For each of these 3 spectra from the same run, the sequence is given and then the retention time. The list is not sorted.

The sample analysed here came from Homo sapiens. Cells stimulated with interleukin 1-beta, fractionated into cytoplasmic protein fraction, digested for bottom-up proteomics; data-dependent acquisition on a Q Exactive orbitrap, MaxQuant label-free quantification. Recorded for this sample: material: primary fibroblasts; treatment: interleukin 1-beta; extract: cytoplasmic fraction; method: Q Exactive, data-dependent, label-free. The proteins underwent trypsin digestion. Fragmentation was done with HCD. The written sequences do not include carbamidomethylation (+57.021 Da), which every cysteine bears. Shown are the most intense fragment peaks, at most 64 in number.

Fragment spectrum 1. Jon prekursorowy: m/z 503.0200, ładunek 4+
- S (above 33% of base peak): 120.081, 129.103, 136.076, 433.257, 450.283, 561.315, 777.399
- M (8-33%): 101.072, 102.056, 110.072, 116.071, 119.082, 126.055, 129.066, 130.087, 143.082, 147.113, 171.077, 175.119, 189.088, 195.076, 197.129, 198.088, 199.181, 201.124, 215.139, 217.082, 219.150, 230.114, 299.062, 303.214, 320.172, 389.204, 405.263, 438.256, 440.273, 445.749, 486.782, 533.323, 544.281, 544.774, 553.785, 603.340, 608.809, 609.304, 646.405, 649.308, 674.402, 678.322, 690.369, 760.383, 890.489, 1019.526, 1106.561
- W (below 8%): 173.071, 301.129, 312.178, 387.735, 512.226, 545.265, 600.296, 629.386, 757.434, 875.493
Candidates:
1. RYLQLTQSELSSYHRK 99%
Annotation: immonium Q at 101.072, immonium E at 102.056, immonium H at 110.072, y1-H2O at 129.103, y1-NH3 at 130.087, immonium Y at 136.076, y1 at 147.113, int. SE-CO at 189.088, int. LT-H2O at 197.129, int. LS at 201.124, int. LT at 215.139, int. SE at 217.082, int. TQ at 230.114, int. YH at 301.129, y2 at 303.214, b2 at 320.172, y6++ at 389.204, a3 at 405.263, b3 at 433.257, y3 at 440.273, y7++ at 445.749, a4 at 533.323, y9-H2O++ at 544.774, y9-NH3++ at 545.265, y9++ at 553.785, b4 at 561.315, y4 at 603.340, y10-H2O++ at 608.809, y10-NH3++ at 609.304, a5 at 646.405, b5 at 674.402, y5 at 690.369, b6-H2O at 757.434, y6-NH3 at 760.383, y6 at 777.399, y7 at 890.489, y8 at 1019.526, y9 at 1106.561
Eluted at 29.2 min

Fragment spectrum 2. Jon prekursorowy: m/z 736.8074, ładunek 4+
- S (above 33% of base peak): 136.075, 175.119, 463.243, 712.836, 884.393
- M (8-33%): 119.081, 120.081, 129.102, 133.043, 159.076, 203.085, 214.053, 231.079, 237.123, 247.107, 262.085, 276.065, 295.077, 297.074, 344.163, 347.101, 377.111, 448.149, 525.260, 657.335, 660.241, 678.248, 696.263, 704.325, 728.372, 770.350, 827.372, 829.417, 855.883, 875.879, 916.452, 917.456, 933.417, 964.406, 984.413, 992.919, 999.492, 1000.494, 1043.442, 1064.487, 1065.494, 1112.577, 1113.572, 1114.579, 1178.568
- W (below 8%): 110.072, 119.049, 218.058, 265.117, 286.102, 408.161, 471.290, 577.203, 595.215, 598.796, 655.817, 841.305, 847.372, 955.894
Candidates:
1. TCDAFTYTGCGGNDNNFVSREDCKR 99%
Annotation: immonium F at 120.081, immonium C(cam) at 133.043, immonium Y at 136.075, int. TG at 159.076, y1 at 175.119, int. GC at 218.058, int. TY-CO at 237.123, int. TY-H2O at 247.107, b2 at 262.085, int. TY at 265.117, int. CD at 276.065, int. CDA at 347.101, b3 at 377.111, b4 at 448.149, y3 at 463.243, y8++ at 525.260, b5-H2O at 577.203, b5 at 595.215, y9++ at 598.796, y10++ at 655.817, b6-H2O at 678.248, b6 at 696.263, y11-NH3++ at 704.325, y11++ at 712.836, y12++ at 770.350, y13++ at 827.372, y14-NH3++ at 847.372, y14++ at 855.883, y15-NH3++ at 875.879, y15++ at 884.393, y7-NH3 at 933.417, y16-NH3++ at 955.894, y16++ at 964.406, y17-NH3++ at 984.413, y17++ at 992.919, y18++ at 1043.442, y9-H2O at 1178.568
Eluted at 60.3 min

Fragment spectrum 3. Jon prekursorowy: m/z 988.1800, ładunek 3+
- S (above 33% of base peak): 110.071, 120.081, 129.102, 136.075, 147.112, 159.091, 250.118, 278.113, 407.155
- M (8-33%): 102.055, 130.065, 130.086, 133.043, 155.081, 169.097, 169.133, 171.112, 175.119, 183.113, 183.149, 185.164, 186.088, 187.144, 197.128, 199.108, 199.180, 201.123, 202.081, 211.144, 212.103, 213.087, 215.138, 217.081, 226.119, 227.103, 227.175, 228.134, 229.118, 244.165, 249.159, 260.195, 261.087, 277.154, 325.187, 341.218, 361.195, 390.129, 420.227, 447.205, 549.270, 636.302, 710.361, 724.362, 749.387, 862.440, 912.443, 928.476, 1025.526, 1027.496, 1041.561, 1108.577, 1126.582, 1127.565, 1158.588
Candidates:
1. NYEIKNEADRTLIYITLYISECLK 99%
Annotation: immonium E at 102.055, y1-H2O at 129.102, y1-NH3 at 130.086, immonium C(cam) at 133.043, immonium Y at 136.075, y1 at 147.112, a2 at 250.118, y2 at 260.195, b2-NH3 at 261.087, b2 at 278.113, b3-NH3 at 390.129, b3 at 407.155, y3 at 420.227, y4 at 549.270, y5 at 636.302, b12++ at 724.362, y6 at 749.387, b14++ at 862.440, y7 at 912.443, y8 at 1025.526, y9-H2O at 1108.577, y9 at 1126.582
Eluted at 232.0 min